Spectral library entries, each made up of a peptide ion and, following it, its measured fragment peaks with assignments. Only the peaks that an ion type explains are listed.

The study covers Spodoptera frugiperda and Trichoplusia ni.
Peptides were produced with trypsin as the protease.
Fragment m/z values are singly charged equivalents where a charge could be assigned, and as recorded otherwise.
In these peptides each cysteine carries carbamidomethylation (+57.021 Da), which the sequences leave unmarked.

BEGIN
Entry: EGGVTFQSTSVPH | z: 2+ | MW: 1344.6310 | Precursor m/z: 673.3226
m/z	Abund	annotation
110.072	116	imm(H)
120.081	147	imm(F)
129.102	178	internal GV-CO
156.077	264	y(1)
157.097	20	internal GV
169.061	109	b(2)-H2O
187.071	29	b(2)
201.123	36	internal VT
216.098	28	a(3)
221.128	104	internal TF-CO
226.082	38	b(3)-H2O
235.119	410	y(2)-H2O
240.134	39	internal GVT-H2O
244.093	168	b(3)
249.123	50	internal TF
253.129	999	y(2)
258.146	49	internal GVT
276.135	55	internal FQ
315.166	124	a(4)
325.151	52	b(4)-H2O
343.161	28	b(4)
352.198	35	y(3)
363.166	22	internal FQS
377.181	27	internal TFQ
426.197	134	b(5)-H2O
439.229	28	y(4)
444.213	24	b(5)
540.279	30	y(5)
573.267	19	b(6)-H2O
627.310	70	y(6)
737.356	32	y(7)-H2O
738.342	43	y(7)-NH3
755.367	38	y(7)
902.435	37	y(8)
1003.484	40	y(9)
END
How sure: almost certain

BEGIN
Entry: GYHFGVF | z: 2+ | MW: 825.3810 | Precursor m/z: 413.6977
m/z	Abund	annotation
110.071	243	imm(H)
120.081	999	imm(F)
136.075	20	imm(Y)
166.086	446	y(1)
193.097	16	a(2)
205.097	17	internal FG
247.144	18	y(2)-H2O
257.139	34	internal HF-CO
265.157	17	y(2)
285.134	66	internal HF
301.130	17	internal YH
340.140	117	b(3)-H2O
342.155	33	internal HFG
358.149	147	b(3)
441.225	13	internal HFGV
477.223	22	a(4)
505.219	31	b(4)
534.246	44	a(5)
562.240	105	b(5)
633.313	130	a(6)
661.308	25	b(6)
END
How sure: highly likely

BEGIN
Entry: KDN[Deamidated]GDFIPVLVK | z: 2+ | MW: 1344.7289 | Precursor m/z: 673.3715
m/z	Abund	annotation
120.081	112	imm(F)
129.103	999	y(1)-H2O
130.087	391	y(1)-NH3
147.113	677	y(1)
169.134	155	internal PV-CO
185.165	96	internal VL-CO
197.129	317	internal PV
213.160	51	internal VL
226.119	110	b(2)-H2O
227.102	58	b(2)-NH3
228.171	71	y(2)-H2O
244.129	120	b(2)
246.181	425	y(2)
288.083	71	internal DN[Deamidated]G
310.213	432	internal IPV
320.124	52	internal GDF
359.157	109	b(3)
359.265	252	y(3)
403.110	84	internal DN[Deamidated]GD
409.281	155	internal PVLV
435.151	81	internal N[Deamidated]GDF
513.194	66	b(5)-H2O
514.179	42	b(5)-NH3
531.205	138	b(5)
555.387	604	y(5)
661.248	42	b(6)-NH3
668.470	49	y(6)
678.273	182	b(6)
763.362	140	a(7)
773.347	62	b(7)-H2O
774.333	100	b(7)-NH3
791.357	868	b(7)
815.541	63	y(7)
888.411	164	b(8)
959.483	76	a(9)
970.461	43	b(9)-NH3
987.471	445	b(9)
1072.570	48	a(10)
1100.563	176	b(10)
1102.608	75	y(10)
1217.643	95	y(11)
1345.737	132	precursor
END
How sure: almost certain

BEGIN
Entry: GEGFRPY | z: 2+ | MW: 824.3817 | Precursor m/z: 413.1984
m/z	Abund	annotation
112.087	85	imm(R-NH3)
120.081	232	imm(F)
136.076	179	imm(Y)
159.076	766	a(2)
187.071	289	b(2)
279.134	481	y(2)
361.198	363	internal GFR
418.207	82	y(3)-NH3
435.235	134	y(3)
582.306	108	y(4)
639.324	999	y(5)
750.355	45	y(6)-H2O
END
How sure: highly likely

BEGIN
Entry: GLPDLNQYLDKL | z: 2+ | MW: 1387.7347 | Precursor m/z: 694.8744
m/z	Abund	annotation
132.102	79	y(1)
136.076	269	imm(Y)
143.118	999	a(2)
171.113	154	b(2)
243.170	75	y(2)-NH3
260.197	464	y(2)
326.170	231	internal LPD
357.212	109	y(3)-H2O
375.226	236	y(3)
406.172	185	internal NQY
440.213	219	internal PDLN
519.256	74	internal LNQY
568.270	224	internal PDLNQ
600.814	103	y(10)-H2O²⁺
601.305	76	y(10)-NH3²⁺
651.371	166	y(5)
731.335	142	internal PDLNQY
893.471	212	y(7)
1006.556	184	y(8)
1121.583	277	y(9)
1218.636	631	y(10)
END
How sure: almost certain